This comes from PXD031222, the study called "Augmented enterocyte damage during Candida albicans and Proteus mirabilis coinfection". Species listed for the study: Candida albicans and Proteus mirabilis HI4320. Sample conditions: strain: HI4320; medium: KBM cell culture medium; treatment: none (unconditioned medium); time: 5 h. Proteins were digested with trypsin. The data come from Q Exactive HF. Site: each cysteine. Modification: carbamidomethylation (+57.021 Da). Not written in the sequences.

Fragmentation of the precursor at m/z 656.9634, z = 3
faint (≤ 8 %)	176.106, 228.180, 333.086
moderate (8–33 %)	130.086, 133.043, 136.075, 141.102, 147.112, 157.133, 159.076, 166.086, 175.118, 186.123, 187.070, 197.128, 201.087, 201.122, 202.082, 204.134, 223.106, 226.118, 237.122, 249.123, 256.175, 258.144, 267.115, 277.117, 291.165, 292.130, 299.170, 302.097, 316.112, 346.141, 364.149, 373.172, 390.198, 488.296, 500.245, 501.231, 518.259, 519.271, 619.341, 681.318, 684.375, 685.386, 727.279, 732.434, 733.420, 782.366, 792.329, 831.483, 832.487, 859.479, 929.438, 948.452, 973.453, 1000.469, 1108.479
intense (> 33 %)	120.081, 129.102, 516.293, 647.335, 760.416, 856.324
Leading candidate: AM[Oxidation]HDQGAELAFTYQNEK
Certainty: 99%
Mods: oxidation on M2
Elemental formula: C84H125N23O30S
Calculated monoisotopic mass: 1967.8683 Da
Explained intensity: 42%
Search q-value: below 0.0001
From protein: Enoyl-[acyl-carrier-protein] reductase [NADH] (fabI, B4EWL3)
Protein's organism: Proteus mirabilis
Order taken from the database: A1-A7, N15-E16
Explained peaks:
| m/z | ion |
|---|---|
| 120.081 | Imm-F |
| 129.102 | y1-H2O |
| 130.086 | y1-NH3 |
| 136.075 | Imm-Y |
| 147.112 | y1 |
| 258.144 | y2-H2O |
| 364.149 | b7++ |
| 373.172 | y3-NH3 |
| 390.198 | y3 |
| 500.245 | y4-H2O |
| 501.231 | y4-NH3 |
| 518.259 | y4 |
| 681.318 | y5 |
| 727.279 | b7 |
| 782.366 | y6 |
| 792.329 | b8-CH4SO |
| 856.324 | b8 |
| 929.438 | y7 |
| 1000.469 | y8 |
Probable co-eluting peptide: RVPYMLVCGDKEVESGK/3 at m/z 656.33, with y2 204.134, b2 256.175, y3 291.165, b4 516.293, b5 647.335, b6 760.416, b7 859.479